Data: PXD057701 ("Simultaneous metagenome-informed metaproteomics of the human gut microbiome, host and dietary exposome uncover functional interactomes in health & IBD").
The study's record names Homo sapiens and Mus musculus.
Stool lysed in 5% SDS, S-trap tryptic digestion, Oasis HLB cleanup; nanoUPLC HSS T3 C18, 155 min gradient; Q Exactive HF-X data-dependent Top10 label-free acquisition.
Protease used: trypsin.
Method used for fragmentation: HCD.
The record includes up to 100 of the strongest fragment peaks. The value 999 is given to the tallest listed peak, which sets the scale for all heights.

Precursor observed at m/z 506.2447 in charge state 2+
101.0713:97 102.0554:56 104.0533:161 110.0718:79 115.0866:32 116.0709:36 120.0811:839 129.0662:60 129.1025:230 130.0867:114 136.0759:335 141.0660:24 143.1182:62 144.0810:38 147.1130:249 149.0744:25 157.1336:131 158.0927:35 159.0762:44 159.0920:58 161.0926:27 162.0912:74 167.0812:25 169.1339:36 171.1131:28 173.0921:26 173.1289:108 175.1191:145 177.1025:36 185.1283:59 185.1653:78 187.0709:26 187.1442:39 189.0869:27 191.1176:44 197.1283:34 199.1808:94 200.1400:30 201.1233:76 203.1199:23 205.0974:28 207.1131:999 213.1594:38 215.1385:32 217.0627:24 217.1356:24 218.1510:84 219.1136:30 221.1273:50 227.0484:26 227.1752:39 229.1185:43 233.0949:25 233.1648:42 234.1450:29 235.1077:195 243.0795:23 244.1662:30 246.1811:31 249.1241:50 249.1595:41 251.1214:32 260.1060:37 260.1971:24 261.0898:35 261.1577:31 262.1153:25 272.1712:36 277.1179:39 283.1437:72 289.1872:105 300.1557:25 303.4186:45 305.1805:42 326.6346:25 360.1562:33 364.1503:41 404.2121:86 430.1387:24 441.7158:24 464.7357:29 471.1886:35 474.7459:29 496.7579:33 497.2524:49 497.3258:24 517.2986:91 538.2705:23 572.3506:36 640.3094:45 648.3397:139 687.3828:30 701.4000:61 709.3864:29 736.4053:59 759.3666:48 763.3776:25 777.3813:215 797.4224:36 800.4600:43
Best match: SFEMLDAAK, probability 99%
Mods: none | Calculated monoisotopic mass: 1010.4743 Da | Error: +0.6 ppm | Share of listed intensity explained: 55% | Bond coverage: 7 of 8 | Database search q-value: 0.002 | From protein: Protein FAM162A (Fam162a, Q9D6U8) | Protein positions: 89-97 | Neutral mass: 1010.475 Da | Termini: one end was not made by the enzyme | Order not fixed by the main ion series: S1-F2
What each peak is:
147.1130,y1
218.1510,y2
289.1872,y3
404.2121,y4
517.2986,y5
648.3397,y6
777.3813,y7
235.1077,b2
364.1503,b3
129.1025,y1-H2O
130.0867,y1-NH3
200.1400,y2-H2O
201.1233,y2-NH3
759.3666,y7-H2O
207.1131,a2
159.0762,int(DA-CO)
187.0709,int(DA)
229.1185,int(LD)
233.0949,int(EM-CO)
243.0795,int(EM-H2O)
249.1241,int(FE-CO)
261.0898,int(EM)
277.1179,int(FE)
300.1557,int(LDA)
360.1562,int(MLD)
102.0554,imm(E)
104.0533,imm(M)
120.0811,imm(F)